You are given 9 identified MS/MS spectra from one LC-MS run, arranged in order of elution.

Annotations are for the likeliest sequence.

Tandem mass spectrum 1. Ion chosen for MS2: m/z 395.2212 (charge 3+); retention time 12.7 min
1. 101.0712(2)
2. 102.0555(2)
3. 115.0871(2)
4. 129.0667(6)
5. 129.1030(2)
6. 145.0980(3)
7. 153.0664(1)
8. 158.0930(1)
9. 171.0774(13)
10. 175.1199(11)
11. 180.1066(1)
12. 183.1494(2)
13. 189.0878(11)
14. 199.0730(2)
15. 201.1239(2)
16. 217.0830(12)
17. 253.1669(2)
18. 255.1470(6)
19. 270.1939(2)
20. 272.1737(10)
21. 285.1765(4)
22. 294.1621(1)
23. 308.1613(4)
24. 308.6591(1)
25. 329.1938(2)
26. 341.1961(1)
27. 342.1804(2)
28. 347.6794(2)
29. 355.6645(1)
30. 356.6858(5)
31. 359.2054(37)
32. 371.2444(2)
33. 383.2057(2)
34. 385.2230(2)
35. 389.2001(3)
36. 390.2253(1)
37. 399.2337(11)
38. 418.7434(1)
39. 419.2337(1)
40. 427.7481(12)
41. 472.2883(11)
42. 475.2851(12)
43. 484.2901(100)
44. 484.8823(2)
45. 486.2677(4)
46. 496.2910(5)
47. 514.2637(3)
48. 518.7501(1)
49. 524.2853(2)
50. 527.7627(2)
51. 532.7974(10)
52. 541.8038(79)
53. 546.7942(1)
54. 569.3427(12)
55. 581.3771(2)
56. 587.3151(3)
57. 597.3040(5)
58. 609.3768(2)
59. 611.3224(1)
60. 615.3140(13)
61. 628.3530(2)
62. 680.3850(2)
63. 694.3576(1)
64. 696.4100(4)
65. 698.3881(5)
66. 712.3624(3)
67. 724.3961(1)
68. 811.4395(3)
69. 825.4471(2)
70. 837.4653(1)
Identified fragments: 175.1199 y1 +R | 272.1737 y2 +P | 359.2054 y3 +S | 180.1066 y3²⁺ | 472.2883 y4 +L | 569.3427 y5 +P | 285.1765 y5²⁺ | 698.3881 y6 +E | 427.7481 y7²⁺ +R | 484.2901 y8²⁺ +L | 541.8038 y9²⁺ +D | 217.0830 b2 +TD | 486.2677 b4 +LR | 615.3140 b5 +E | 308.1613 b5²⁺ | 712.3624 b6 +P | 356.6858 b6²⁺ | 825.4471 b7 +L | 158.0930 y1-NH3 | 255.1470 y2-NH3 | 341.1961 y3-H2O | 342.1804 y3-NH3 | 680.3850 y6-H2O | 837.4653 y7-NH3 | 418.7434 y7-H2O²⁺ | 419.2337 y7-NH3²⁺ | 475.2851 y8-H2O²⁺ | 532.7974 y9-H2O²⁺ | 199.0730 b2-H2O | 597.3040 b5-H2O | 694.3576 b6-H2O | 347.6794 b6-H2O²⁺ | 189.0878 a2 | 587.3151 a5 | 201.1239 int(LS) | 270.1939 int(LR) | 383.2057 int(REP) | 385.2230 int(DLR) | 399.2337 int(LRE) | 496.2910 int(LREP) | 514.2637 int(DLRE) | 102.0555 immonium E
Top hit: TDLREPLSPR
Conf.: secure
Modified residues: none
Formula: C50H86N16O17
Bond coverage: 9 of 9
Taxon: Acididesulfobacillus acetoxydans

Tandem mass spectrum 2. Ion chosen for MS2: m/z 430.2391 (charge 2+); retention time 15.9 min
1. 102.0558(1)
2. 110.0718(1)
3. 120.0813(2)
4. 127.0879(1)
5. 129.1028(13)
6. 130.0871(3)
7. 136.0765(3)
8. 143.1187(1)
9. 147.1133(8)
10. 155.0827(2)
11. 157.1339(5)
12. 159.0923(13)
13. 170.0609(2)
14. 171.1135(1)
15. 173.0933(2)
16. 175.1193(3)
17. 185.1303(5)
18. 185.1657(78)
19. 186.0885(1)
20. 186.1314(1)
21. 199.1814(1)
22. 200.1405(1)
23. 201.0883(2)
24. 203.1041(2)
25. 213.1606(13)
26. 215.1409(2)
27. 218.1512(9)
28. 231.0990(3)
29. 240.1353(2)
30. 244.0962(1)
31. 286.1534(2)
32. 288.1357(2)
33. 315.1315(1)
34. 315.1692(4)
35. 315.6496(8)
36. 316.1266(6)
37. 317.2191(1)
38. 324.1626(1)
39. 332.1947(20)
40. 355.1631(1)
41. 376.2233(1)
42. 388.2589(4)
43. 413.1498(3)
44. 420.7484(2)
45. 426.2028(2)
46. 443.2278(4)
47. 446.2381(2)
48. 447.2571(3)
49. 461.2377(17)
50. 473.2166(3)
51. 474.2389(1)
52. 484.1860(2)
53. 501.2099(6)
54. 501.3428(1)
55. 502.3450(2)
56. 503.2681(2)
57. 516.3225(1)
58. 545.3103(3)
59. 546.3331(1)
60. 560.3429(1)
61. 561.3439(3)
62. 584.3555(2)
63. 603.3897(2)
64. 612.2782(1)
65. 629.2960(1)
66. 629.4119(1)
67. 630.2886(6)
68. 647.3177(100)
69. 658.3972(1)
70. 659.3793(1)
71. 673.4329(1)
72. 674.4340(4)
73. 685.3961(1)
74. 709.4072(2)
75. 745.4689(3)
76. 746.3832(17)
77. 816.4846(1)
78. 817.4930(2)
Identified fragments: 147.1133 y1 +K | 218.1512 y2 +A | 332.1947 y3 +N | 461.2377 y4 +E | 647.3177 y5 +W | 324.1626 y5²⁺ | 746.3832 y6 +V | 213.1606 b2 +LV | 129.1028 y1-H2O | 130.0871 y1-NH3 | 200.1405 y2-H2O | 315.1692 y3-NH3 | 443.2278 y4-H2O | 630.2886 y5-NH3 | 315.6496 y5-NH3²⁺ | 185.1657 a2 | 186.0885 int(NA) | 244.0962 int(EN) | 315.1315 int(ENA) | 501.2099 int(WENA) | 102.0558 immonium E | 159.0923 immonium W
Top hit: LVWENAK
Conf.: secure
Modified residues: none
Formula: C40H62N10O11
Bond coverage: 6 of 6
Taxon: Acididesulfobacillus acetoxydans
Apparently also in the isolation window: VLEKDVTLAVAK [z=3] - 317.2191 y3 | 388.2589 y4 | 501.3428 y5 | 816.4846 y8

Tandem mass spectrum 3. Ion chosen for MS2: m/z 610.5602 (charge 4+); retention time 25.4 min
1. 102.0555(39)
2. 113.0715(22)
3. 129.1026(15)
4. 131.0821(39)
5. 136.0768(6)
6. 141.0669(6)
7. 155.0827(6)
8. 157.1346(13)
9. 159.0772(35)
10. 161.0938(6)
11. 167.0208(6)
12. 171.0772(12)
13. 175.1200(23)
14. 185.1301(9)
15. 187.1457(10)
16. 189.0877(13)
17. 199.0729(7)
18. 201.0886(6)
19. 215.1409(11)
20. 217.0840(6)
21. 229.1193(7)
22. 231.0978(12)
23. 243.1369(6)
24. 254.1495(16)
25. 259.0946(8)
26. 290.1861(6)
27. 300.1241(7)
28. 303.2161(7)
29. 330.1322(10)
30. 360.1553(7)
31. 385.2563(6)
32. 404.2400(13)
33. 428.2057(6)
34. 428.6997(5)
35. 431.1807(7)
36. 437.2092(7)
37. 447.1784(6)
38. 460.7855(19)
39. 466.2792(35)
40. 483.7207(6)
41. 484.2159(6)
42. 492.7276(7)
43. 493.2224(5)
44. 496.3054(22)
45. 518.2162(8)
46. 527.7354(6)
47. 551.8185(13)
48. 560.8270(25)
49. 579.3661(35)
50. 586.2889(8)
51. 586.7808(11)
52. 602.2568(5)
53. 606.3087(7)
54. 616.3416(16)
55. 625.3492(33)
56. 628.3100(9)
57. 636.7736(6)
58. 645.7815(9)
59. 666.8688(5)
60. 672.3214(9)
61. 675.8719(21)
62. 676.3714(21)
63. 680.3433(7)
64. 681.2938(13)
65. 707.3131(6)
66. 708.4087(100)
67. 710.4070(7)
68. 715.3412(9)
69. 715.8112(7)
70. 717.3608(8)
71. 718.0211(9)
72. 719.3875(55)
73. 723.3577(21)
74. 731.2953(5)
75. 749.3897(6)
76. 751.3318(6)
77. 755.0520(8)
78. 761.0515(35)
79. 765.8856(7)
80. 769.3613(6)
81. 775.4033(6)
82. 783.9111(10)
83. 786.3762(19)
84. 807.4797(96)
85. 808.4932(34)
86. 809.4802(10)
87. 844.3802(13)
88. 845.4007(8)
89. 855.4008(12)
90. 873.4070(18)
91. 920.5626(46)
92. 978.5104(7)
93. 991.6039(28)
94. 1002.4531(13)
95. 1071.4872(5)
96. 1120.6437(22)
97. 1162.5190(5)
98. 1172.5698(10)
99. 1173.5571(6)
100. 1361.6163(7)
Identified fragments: 175.1200 y1 +R | 303.2161 y2 +K | 466.2792 y3 +Y | 579.3661 y4 +I | 290.1861 y4²⁺ | 708.4087 y5 +E | 807.4797 y6 +V | 404.2400 y6²⁺ | 920.5626 y7 +L | 460.7855 y7²⁺ | 991.6039 y8 +A | 496.3054 y8²⁺ | 1120.6437 y9 +E | 560.8270 y9²⁺ | 625.3492 y10²⁺ +E | 675.8719 y11²⁺ +T | 719.3875 y12²⁺ +S | 783.9111 y13²⁺ +E | 628.3100 y16³⁺ +DNS | 680.3433 y17³⁺ +R | 723.3577 y18³⁺ +E | 761.0515 y19³⁺ +L | 159.0772 b2 +GT | 786.3762 b7 | 873.4070 b8 +S | 437.2092 b8²⁺ | 1002.4531 b9 +E | 551.8185 y9-H2O²⁺ | 616.3416 y10-H2O²⁺ | 666.8688 y11-H2O²⁺ | 775.4033 y13-NH3²⁺ | 141.0669 b2-H2O | 254.1495 b3-H2O | 769.3613 b7-NH3 | 855.4008 b8-H2O | 428.2057 b8-H2O²⁺ | 428.6997 b8-NH3²⁺ | 492.7276 b9-H2O²⁺ | 493.2224 b9-NH3²⁺ | 1071.4872 b10-H2O | 715.8112 b13-H2O²⁺ | 751.3318 b14-H2O²⁺ | 131.0821 a2 | 606.3087 parent-NH3⁴⁺ | 157.1346 int(AL-CO) | 161.0938 int(ST-CO) | 171.0772 int(ST-H2O) | 185.1301 int(AL) | 187.1457 int(TL-CO) | 189.0877 int(ST) | 199.0729 int(SE-H2O) | 201.0886 int(EA) | 215.1409 int(TL) | 217.0840 int(SE) | 229.1193 int(VE) | 231.0978 int(TE) | 243.1369 int(LE) | 259.0946 int(EE) | 330.1322 int(EEA) | 431.1807 int(TEEA) | 447.1784 int(ESTE) | 102.0555 immonium E | 136.0768 immonium Y | 676.3714 y11²⁺ isotope
Top hit: GTLERDNSESTEEALVEIYKR
Conf.: secure
Modified residues: none
Formula: C102H167N29O40
Bond coverage: 18 of 20
Taxon: Acididesulfobacillus acetoxydans

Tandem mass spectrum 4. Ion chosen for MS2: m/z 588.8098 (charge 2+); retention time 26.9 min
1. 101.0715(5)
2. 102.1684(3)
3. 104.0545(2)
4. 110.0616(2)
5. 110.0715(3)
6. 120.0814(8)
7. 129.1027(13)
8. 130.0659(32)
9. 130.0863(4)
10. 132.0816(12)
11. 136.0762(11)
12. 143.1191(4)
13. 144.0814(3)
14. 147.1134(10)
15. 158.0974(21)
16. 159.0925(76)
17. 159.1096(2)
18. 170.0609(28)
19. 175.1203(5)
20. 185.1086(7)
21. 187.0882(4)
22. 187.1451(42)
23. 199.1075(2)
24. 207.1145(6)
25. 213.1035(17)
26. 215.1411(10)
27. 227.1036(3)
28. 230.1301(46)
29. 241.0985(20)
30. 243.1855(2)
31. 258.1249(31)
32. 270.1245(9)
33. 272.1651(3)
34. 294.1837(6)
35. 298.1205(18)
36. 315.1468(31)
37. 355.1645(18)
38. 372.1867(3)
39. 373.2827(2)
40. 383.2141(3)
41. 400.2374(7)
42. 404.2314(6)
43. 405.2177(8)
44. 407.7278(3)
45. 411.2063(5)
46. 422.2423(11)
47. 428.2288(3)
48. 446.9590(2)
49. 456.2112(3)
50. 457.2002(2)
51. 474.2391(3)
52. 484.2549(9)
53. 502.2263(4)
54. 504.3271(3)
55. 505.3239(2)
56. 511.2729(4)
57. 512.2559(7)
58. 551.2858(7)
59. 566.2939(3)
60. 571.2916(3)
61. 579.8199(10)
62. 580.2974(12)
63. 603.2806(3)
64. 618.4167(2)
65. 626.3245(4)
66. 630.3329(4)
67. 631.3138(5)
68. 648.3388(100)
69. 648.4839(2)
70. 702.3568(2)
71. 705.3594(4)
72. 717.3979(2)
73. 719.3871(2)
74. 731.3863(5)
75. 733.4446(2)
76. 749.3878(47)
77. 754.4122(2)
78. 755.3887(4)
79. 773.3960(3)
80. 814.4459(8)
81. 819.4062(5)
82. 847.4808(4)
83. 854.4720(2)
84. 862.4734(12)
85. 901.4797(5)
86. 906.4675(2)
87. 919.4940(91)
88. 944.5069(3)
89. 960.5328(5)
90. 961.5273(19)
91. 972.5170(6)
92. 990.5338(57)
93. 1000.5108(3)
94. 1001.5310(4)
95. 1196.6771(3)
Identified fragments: 147.1134 y1 +K | 294.1837 y2 +F | 422.2423 y3 +Q | 551.2858 y4 +E | 648.3388 y5 +P | 749.3878 y6 +T | 862.4734 y7 +L | 919.4940 y8 +G | 990.5338 y9 +A | 258.1249 b2 +WA | 315.1468 b3 +G | 428.2288 b4 +L | 129.1027 y1-H2O | 130.0863 y1-NH3 | 404.2314 y3-H2O | 405.2177 y3-NH3 | 630.3329 y5-H2O | 631.3138 y5-NH3 | 901.4797 y8-H2O | 972.5170 y9-H2O | 511.2729 b5-H2O | 230.1301 a2 | 400.2374 a4 | 580.2974 parent-NH3²⁺ | 187.1451 int(LT-CO) | 199.1075 int(TP) | 215.1411 int(LT) | 227.1036 int(PE) | 355.1645 int(PEQ) | 456.2112 int(TPEQ) | 101.0715 immonium Q | 120.0814 immonium F | 159.0925 immonium W
Top hit: WAGLTPEQFK
Conf.: secure
Modified residues: none
Formula: C56H81N13O15
Bond coverage: 9 of 9
Taxon: Acididesulfobacillus acetoxydans

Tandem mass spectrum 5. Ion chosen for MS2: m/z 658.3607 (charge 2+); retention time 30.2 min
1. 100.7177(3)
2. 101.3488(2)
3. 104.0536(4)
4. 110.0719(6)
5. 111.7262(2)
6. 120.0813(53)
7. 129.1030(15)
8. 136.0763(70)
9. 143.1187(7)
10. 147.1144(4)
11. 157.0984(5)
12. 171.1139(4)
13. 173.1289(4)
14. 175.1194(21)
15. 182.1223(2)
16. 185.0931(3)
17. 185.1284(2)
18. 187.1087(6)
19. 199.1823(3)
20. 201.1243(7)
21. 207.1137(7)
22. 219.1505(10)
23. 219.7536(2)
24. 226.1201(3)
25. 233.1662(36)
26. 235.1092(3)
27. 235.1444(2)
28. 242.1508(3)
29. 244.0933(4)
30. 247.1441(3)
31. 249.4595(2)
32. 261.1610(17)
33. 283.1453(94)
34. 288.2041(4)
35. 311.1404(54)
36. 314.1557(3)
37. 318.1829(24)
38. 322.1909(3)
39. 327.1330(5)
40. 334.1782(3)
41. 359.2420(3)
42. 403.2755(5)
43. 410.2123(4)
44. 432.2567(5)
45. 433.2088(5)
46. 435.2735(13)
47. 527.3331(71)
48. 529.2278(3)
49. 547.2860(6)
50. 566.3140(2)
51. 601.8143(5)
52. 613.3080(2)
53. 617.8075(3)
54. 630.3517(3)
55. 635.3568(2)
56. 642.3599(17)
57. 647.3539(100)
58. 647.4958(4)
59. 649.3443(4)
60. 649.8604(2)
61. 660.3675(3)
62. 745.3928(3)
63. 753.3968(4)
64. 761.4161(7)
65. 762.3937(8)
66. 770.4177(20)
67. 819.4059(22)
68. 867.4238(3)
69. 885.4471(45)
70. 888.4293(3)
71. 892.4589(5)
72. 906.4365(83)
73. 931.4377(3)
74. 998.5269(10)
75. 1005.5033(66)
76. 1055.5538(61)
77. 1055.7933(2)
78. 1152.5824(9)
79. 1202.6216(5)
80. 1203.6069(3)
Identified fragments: 175.1194 y1 +R | 288.2041 y2 +I | 359.2420 y3 +A | 527.3331 y5 +PA | 642.3599 y6 +D | 770.4177 y7 +Q | 885.4471 y8 +D | 998.5269 y9 +L | 1055.5538 y10 +G | 1202.6216 y11 +F | 601.8143 y11²⁺ | 261.1610 b2 +LF | 318.1829 b3 +G | 753.3968 y7-NH3 | 233.1662 a2 | 433.2088 int(FGLD) | 120.0813 immonium F
Top hit: LFGLDQDPAAIR
Conf.: secure
Modified residues: none
Formula: C59H94N16O18
Bond coverage: 10 of 11
Taxon: Acididesulfobacillus acetoxydans
Apparently also in the isolation window: YFVSGDPDLFR [z=2] - 311.1404 b2 | 322.1909 y2 | 410.2123 b3 | 435.2735 y3 | 647.3539 y5 | 819.4059 y7 | 906.4365 y8 | 1005.5033 y9

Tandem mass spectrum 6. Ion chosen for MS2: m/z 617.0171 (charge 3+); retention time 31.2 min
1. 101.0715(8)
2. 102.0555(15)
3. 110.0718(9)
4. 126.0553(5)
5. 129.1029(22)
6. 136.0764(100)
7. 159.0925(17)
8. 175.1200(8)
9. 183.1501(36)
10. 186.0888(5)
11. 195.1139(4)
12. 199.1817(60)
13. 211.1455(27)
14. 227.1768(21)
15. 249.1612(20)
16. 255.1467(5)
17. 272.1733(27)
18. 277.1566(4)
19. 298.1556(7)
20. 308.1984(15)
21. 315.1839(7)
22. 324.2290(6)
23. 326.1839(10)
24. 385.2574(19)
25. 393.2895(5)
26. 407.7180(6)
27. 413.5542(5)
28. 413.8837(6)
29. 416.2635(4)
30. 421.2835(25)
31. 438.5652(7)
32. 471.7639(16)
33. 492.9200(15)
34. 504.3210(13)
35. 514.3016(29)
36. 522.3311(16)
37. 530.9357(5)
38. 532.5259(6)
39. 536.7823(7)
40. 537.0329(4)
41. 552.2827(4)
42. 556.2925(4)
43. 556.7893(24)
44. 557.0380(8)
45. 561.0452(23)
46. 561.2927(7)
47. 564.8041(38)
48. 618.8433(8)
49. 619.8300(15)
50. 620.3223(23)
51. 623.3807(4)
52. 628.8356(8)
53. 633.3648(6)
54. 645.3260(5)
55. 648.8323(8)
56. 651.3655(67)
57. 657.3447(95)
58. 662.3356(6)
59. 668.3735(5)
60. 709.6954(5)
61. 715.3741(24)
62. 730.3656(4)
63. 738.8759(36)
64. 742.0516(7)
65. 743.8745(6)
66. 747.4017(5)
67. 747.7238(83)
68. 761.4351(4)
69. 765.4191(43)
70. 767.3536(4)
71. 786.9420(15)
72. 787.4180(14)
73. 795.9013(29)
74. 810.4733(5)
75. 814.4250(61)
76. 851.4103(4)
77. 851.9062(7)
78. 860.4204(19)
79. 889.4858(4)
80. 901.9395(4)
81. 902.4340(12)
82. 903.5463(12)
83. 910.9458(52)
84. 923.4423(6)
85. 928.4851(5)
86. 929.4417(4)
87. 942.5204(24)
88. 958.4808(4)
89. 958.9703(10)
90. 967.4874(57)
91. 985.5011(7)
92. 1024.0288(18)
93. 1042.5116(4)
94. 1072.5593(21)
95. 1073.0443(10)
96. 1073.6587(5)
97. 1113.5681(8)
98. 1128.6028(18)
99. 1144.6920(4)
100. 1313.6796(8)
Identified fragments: 903.5463 y7 | 1073.6587 y9 +GI | 1144.6920 y10 +A | 786.9420 y14²⁺ | 277.1566 b2 +YI | 129.1029 y1-H2O | 928.4851 b9-H2O | 648.8323 b12-H2O²⁺ | 249.1612 a2 | 102.0555 immonium E | 136.0764 immonium Y
Top hit: YIEDALAGIPDRIFKK
Conf.: probable
Modified residues: none
Formula: C86H137N21O24
Bond coverage: 4 of 15
Taxon: Acididesulfobacillus acetoxydans
Apparently also in the isolation window: LLPPIITENYGQWKYHEIPR [z=4] - 175.1200 y1 | 227.1768 b2 | 272.1733 y2 | 324.2290 b3 | 385.2574 y3 | 421.2835 b4 | 514.3016 y4 | 651.3655 y5 | 814.4250 y6 | 942.5204 y7 | 1128.6028 y8 | 1313.6796 y10

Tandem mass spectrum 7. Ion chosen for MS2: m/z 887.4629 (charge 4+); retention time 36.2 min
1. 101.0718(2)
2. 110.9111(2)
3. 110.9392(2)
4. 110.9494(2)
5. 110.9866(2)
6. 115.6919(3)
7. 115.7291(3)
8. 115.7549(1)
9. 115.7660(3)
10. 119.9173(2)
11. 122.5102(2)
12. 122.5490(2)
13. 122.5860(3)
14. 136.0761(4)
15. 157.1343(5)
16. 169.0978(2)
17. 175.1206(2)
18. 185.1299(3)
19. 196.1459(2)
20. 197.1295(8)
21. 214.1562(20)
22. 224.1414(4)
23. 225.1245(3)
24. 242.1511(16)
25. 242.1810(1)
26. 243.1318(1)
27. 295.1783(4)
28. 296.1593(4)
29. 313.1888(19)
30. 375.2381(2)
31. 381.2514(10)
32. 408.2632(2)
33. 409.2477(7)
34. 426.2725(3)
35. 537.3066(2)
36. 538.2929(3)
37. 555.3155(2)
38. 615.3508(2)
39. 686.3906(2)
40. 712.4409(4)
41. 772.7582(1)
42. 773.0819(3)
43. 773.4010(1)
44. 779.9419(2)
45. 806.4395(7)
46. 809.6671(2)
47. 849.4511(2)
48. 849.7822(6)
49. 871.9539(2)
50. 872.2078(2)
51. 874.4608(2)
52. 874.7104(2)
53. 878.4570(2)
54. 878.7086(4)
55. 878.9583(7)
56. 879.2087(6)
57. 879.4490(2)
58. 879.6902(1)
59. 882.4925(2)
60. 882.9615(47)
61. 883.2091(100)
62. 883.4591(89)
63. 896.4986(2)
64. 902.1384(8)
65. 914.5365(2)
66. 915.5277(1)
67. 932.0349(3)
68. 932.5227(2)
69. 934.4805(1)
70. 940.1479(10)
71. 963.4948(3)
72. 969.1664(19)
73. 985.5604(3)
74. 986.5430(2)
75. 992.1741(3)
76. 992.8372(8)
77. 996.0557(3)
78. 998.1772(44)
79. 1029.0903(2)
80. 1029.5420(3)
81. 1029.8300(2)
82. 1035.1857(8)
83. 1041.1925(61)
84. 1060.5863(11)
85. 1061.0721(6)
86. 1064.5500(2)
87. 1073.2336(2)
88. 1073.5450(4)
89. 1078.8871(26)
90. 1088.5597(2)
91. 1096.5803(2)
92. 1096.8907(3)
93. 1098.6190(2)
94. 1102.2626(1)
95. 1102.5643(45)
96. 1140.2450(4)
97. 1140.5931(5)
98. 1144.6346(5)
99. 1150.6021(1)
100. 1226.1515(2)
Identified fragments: 175.1206 y1 +R | 375.2381 y3 +IS | 296.1593 y5²⁺ +SE | 615.3508 y10²⁺ | 779.9419 y13²⁺ +VTE | 1029.0903 y17²⁺ | 686.3906 y17³⁺ | 772.7582 y20³⁺ +GSD | 806.4395 y21³⁺ +T | 849.4511 y22³⁺ +E | 902.1384 y24³⁺ +GT | 940.1479 y25³⁺ +N | 969.1664 y26³⁺ +S | 998.1772 y27³⁺ +S | 1041.1925 y28³⁺ +E | 1078.8871 y29³⁺ +I | 1102.5643 y30³⁺ +A | 1140.2450 y31³⁺ +L | 242.1511 b2 +QL | 313.1888 b3 +A | 426.2725 b4 +I | 555.3155 b5 +E | 1098.6190 y9-H2O | 224.1414 b2-H2O | 225.1245 b2-NH3 | 295.1783 b3-H2O | 408.2632 b4-H2O | 409.2477 b4-NH3 | 537.3066 b5-H2O | 538.2929 b5-NH3 | 101.0718 a1 | 214.1562 a2 | 882.9615 parent-H2O⁴⁺ | 883.2091 parent-NH3⁴⁺ | 157.1343 int(LA-CO) | 185.1299 int(LA) | 849.7822 y22³⁺ isotope | 883.4591 parent-NH3⁴⁺ isotope
Top hit: QLAIESSNGTETGSDRTQIVTELQQLRSEISR
Conf.: secure
Modified residues: none
Formula: C145H248N46O57
Bond coverage: 17 of 31
Taxon: Acididesulfobacillus acetoxydans

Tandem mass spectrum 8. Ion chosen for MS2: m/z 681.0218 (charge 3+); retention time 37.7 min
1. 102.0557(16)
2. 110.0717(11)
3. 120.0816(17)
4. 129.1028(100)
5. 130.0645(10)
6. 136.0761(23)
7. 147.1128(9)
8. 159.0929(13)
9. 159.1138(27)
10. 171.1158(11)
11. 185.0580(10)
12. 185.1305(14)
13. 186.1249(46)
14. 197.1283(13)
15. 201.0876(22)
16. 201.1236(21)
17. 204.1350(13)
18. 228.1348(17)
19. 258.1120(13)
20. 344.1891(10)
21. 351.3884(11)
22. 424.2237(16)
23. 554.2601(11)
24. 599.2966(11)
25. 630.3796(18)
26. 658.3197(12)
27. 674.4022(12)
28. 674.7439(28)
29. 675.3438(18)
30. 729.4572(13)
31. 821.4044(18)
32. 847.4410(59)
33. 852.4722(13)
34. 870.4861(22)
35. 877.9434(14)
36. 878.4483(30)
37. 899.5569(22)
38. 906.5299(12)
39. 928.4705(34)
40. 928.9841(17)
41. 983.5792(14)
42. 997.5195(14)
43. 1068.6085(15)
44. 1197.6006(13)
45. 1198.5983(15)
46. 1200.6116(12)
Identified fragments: 147.1128 y1 +K | 204.1350 y2 +G | 997.5195 y8 | 1197.6006 y10 +AE | 599.2966 y10²⁺ | 821.4044 y14²⁺ | 877.9434 y15²⁺ +L | 928.4705 y16²⁺ +T | 186.1249 b2 +GK | 129.1028 y1-H2O | 675.3438 parent-NH3³⁺ | 102.0557 immonium E | 136.0761 immonium Y | 878.4483 y15²⁺ isotope | 1198.5983 y10 isotope
Top hit: GKTLAELMAEYKEELMGK
Conf.: probable
Modified residues: none
Formula: C89H149N21O29S2
Bond coverage: 7 of 17
Taxon: Acididesulfobacillus acetoxydans

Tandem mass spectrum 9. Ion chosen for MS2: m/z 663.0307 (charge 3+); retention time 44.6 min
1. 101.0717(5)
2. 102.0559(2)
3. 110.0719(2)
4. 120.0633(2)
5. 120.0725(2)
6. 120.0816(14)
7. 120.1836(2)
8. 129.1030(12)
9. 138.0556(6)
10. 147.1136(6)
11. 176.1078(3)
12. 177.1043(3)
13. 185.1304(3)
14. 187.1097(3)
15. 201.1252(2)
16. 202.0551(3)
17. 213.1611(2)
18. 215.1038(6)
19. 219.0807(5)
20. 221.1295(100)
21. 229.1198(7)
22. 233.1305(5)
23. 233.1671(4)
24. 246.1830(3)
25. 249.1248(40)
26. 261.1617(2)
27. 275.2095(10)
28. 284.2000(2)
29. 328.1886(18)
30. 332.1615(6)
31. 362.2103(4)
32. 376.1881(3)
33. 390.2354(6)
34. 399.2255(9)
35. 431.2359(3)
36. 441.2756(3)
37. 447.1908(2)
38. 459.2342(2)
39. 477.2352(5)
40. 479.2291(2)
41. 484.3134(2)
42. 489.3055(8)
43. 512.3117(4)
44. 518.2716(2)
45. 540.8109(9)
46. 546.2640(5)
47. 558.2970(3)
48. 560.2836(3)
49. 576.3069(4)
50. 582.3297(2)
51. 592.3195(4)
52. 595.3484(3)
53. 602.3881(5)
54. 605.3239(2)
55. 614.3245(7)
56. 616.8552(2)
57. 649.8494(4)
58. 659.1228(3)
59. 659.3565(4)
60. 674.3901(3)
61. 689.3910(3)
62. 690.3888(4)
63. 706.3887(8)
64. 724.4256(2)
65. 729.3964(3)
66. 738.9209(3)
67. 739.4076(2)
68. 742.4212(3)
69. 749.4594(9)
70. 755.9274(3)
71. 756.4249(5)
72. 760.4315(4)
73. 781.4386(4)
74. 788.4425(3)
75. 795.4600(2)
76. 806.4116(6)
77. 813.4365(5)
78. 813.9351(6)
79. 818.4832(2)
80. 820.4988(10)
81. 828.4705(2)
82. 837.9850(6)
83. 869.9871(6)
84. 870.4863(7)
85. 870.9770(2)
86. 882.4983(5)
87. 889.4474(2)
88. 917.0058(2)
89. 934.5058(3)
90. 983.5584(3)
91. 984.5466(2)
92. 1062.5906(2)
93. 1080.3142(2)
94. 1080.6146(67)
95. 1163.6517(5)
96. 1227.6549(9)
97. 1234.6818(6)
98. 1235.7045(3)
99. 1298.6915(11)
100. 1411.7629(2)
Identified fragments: 147.1136 y1 +K | 275.2095 y2 +K | 390.2354 y3 +D | 489.3055 y4 +V | 602.3881 y5 +I | 749.4594 y6 +F | 820.4988 y7 +A | 983.5584 y8 +Y | 1080.6146 y9 +P | 540.8109 y9²⁺ | 1227.6549 y10 +M(ox) | 614.3245 y10²⁺ | 1298.6915 y11 +A | 649.8494 y11²⁺ | 1411.7629 y12 +L | 706.3887 y12²⁺ | 755.9274 y13²⁺ +V | 813.4365 y14²⁺ +D | 869.9871 y15²⁺ +L | 249.1248 b2 +TF | 362.2103 b3 +L | 477.2352 b4 +D | 576.3069 b5 +V | 689.3910 b6 +L | 760.4315 b7 +A | 129.1030 y1-H2O | 187.1097 y3-NH3²⁺ | 1062.5906 y9-H2O | 1163.6517 y10-CH4SO | 582.3297 y10-CH4SO²⁺ | 605.3239 y10-H2O²⁺ | 1234.6818 y11-CH4SO | 674.3901 y12-CH4SO²⁺ | 781.4386 y14-CH4SO²⁺ | 837.9850 y15-CH4SO²⁺ | 934.5058 y16-H2O²⁺ | 558.2970 b5-H2O | 742.4212 b7-H2O | 889.4474 b8-H2O | 221.1295 a2 | 185.1304 int(LA) | 201.1252 int(LD-CO) | 213.1611 int(VL) | 215.1038 int(DV) | 219.0807 int(AM(ox)) | 229.1198 int(LD) | 233.1671 int(FL-CO) | 261.1617 int(FL) | 284.2000 int(VLA) | 328.1886 int(LDV) | 332.1615 int(PYA) | 376.1881 int(FLD) | 399.2255 int(DVLA) | 431.2359 int(VLAM(ox)) | 441.2756 int(LDVL) | 479.2291 int(PYAF) | 592.3195 int(PYAFI) | 120.0816 immonium F | 756.4249 y13²⁺ isotope | 813.9351 y14²⁺ isotope | 870.4863 y15²⁺ isotope
Top hit: TFLDVLAM(ox)PYAFIVDKK
Conf.: secure
Modified residues: oxidation on M8
Formula: C95H147N19O25S
Bond coverage: 15 of 16
Taxon: Acididesulfobacillus acetoxydans

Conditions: The origin of the sample is Acididesulfobacillus acetoxydans. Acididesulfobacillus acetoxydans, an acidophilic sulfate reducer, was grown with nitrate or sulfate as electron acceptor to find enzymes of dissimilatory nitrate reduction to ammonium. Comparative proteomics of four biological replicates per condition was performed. Experimental condition: strain: DSM 29876; material: cells; medium: anoxic basal medium with glycerol and yeast extract; time: mid-exponential phase; treatment: nitrate as electron acceptor (20 mM nitrate). For digestion, trypsin was used. The measurements used Orbitrap Exploris 480 as the mass spectrometer and HCD for fragmentation.